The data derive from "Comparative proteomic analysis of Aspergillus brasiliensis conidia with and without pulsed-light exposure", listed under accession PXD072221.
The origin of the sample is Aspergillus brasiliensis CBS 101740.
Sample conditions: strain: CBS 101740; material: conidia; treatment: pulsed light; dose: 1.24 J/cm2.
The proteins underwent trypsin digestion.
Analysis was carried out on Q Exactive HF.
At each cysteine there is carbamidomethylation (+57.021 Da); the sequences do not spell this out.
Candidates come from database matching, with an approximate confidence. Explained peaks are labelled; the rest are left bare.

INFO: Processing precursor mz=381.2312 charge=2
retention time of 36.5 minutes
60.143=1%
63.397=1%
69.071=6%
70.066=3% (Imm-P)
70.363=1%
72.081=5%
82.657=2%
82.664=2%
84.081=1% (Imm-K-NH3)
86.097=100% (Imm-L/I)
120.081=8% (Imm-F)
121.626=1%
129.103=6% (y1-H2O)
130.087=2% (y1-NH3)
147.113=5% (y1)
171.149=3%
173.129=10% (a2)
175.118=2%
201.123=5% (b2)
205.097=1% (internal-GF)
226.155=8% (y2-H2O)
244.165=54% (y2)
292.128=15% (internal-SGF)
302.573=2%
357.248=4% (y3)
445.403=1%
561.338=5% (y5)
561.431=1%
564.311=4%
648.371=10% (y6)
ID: ISGFLPK
Confidence: 0.99
Formula: C37H60N8O9
Mass error: -0.6 ppm
Matched intensity: 88%
Protein: malate dehydrogenase (ASPBRDRAFT_67945, A0A1L9UC22)
Residues the ladder does not order: G3-F4